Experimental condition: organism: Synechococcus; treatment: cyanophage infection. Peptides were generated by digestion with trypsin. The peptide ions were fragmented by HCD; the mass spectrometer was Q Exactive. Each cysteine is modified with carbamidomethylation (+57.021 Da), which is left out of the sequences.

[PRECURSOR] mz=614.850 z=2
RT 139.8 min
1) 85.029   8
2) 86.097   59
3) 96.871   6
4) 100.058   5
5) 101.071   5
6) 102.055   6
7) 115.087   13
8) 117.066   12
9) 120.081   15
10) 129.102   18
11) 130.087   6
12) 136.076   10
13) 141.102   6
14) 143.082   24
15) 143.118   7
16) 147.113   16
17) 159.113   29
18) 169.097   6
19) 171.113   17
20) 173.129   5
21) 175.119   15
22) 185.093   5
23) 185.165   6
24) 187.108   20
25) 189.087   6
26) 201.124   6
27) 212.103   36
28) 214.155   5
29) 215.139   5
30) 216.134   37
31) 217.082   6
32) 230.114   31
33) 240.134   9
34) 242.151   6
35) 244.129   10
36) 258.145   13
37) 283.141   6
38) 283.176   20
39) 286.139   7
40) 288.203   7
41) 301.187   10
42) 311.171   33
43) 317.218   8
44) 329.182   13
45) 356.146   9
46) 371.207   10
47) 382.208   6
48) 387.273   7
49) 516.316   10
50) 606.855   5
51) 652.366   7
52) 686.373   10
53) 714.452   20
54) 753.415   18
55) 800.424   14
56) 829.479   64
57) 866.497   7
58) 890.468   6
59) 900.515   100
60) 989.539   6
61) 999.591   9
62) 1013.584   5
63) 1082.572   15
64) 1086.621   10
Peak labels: 175.119 [y1 +R], 288.203 [y2 +L], 387.273 [y3 +V], 516.316 [y4 +E], 714.452 [y6 +VV], 829.479 [y7 +N[Deamidated]], 900.515 [y8 +A], 999.591 [y9 +V], 1086.621 [y10 +S], 143.082 [b2 +AA], 230.114 [b3 +S], 329.182 [b4 +V], 212.103 [b3-H2O], 311.171 [b4-H2O], 382.208 [b5-H2O], 115.087 [a2], 301.187 [a4], 143.118 [int. VA-CO], 159.113 [int. SV-CO], 169.097 [int. SV-H2O], 171.113 [int. VA], 187.108 [int. SV], 240.134 [int. ASV-H2O], 258.145 [int. ASV], 286.139 [int. VAN[Deamidated]], 86.097 [Imm-L/I], 102.055 [Imm-E]
Sequence: AASVAN[Deamidated]VVEVLR (99%)
Calculated monoisotopic mass: 1227.6823 Da | Measured neutral mass: 1227.685 Da | Order not shown by the fragments: none